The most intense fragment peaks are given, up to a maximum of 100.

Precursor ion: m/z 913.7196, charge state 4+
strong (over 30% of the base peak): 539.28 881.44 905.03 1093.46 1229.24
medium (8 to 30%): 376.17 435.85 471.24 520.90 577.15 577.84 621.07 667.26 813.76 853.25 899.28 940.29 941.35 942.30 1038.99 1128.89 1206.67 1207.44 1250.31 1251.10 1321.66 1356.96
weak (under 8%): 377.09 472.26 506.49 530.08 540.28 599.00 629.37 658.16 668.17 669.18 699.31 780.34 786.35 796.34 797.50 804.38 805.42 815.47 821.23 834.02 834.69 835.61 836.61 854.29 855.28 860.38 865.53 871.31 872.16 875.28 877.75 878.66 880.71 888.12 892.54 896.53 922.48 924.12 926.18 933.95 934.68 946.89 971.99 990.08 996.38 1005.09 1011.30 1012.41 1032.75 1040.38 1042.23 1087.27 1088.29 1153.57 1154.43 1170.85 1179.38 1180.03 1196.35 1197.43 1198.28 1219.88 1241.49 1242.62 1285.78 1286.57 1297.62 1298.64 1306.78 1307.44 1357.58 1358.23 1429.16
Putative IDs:
1) (tmt)-GTLQLAGAVISPSDEDSHTFTVNAASGEQYK(tmt) (99%)
Modified residues: a TMT 6/10/11-plex tag on the N-terminus and a TMT 6/10/11-plex tag on K31; Chemical formula: C153[13C]8H253N39[15N]2O55; Matched intensity: 31%; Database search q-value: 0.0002; Protein: Oxysterol-binding protein-related protein 11 (Osbpl11, Q8CI95); Protein positions: 109-139; Species: Mus musculus
Annotation:
y1 376.17
y2 539.28
y3 667.26
y5 853.25
y6 940.29
y7 1011.30
y9 1196.35
y20²⁺ 1206.67
y21²⁺ 1250.31
b4 629.37
b7²⁺ 435.85
b8 941.35
b9 1040.38
b9²⁺ 520.90
b10 1153.57
b20²⁺ 1128.89
b24²⁺ 1321.66
b25²⁺ 1356.96
b8²⁺ or y6²⁺ 471.24
y1 isotope 377.09
y2 isotope 540.28
y3 isotope 668.17
y5 isotope 854.29
b8 isotope 942.30
y7 isotope 1012.41
b10 isotope 1154.43

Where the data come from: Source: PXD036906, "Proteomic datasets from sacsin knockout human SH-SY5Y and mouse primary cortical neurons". Sample from Mus musculus. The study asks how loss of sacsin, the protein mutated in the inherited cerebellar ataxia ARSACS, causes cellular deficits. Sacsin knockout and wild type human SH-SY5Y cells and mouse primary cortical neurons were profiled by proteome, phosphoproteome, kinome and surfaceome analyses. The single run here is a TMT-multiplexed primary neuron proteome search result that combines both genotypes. Protease: trypsin. For these spectra the fragmentation method was CID. Low-resolution MS/MS; allow 0.5 m/z on fragment masses.